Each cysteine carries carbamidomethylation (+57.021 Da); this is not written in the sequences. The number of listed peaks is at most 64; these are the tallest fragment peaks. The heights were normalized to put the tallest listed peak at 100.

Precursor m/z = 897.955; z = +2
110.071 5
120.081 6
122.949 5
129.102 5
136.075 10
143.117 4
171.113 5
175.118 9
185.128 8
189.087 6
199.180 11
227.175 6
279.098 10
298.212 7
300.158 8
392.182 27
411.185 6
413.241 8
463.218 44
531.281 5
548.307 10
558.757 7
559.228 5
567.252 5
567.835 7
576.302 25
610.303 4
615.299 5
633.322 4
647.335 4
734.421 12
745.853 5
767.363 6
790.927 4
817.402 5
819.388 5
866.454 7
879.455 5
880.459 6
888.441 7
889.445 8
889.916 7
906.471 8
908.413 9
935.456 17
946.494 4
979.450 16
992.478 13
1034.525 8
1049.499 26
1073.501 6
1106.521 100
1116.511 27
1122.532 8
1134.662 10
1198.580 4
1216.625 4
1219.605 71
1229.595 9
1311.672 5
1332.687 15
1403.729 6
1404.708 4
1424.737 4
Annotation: y12 1106.521; y13 1219.605; b4 463.218; b3 392.182; y11 1049.499; b5 576.302; y9 935.456; y14 1332.687; y10 992.478; II-CO internal 199.180; a5 548.307; imm. Y 136.075; b2 279.098; y1 175.118; IA internal 185.128; DIAI internal 413.241; prec-NH3++ 889.445; IAI internal 298.212; y7 767.363; II internal 227.175; y15 1403.729; IG internal 171.113; y13++ 610.303; IG-CO internal 143.117
Interpretation: YDIAIIGGGPAGYTAAER, 99%
Explained intensity: 62% | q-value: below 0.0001 | Observed mass: 1793.895 Da | Order not shown by the fragments: Y1-D2, P10-A11, G12-E17

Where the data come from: Peptides were generated by digestion with trypsin. The fragmentation method was HCD, and the measurements were made on Orbitrap Exploris 480.